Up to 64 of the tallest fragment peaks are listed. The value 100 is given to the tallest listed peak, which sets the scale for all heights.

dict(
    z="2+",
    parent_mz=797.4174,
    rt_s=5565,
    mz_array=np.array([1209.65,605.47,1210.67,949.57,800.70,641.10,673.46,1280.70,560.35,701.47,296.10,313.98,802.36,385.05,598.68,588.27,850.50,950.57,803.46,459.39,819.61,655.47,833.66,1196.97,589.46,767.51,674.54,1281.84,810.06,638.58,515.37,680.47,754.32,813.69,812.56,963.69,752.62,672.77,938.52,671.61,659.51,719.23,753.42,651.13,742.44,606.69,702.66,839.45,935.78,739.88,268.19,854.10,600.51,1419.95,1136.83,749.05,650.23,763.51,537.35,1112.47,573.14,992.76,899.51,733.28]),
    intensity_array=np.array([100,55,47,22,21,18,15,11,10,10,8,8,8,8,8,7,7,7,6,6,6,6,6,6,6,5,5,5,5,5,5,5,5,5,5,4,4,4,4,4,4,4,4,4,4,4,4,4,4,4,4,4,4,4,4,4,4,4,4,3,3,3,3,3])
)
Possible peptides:
1. EALAPYFELTNAVR	99%
Elemental formula: C73H112N18O22 | Calculated monoisotopic mass: 1592.8199 Da | Share of listed intensity explained: 55% | Observed mass: 1592.820 Da | Order not shown by the fragments: E1-L3, P5-Y6, F7-E8, N11-R14
Fragment assignments:
b3-H2O 296.10
y4 459.39
y5 560.35
y10^2 605.47
y11^2 641.10
y6-H2O 655.47
y6 673.46
y6 iso1 674.54
y8 949.57
y8 iso1 950.57
y10 1209.65
y10 iso1 1210.67
y11 1280.70
y11 iso1 1281.84

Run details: Species in the dataset: Triticum aestivum and [Pennisetum] glaucum subsp. monodii. Sample details: extract: total protein, SDS-PAGE pre-fractionated, in-gel tryptic digest. The enzyme used for digestion was trypsin. Instrument: LTQ Orbitrap Elite; fragmentation: CID. Fragments were measured at unit resolution, so match them within 0.5 m/z.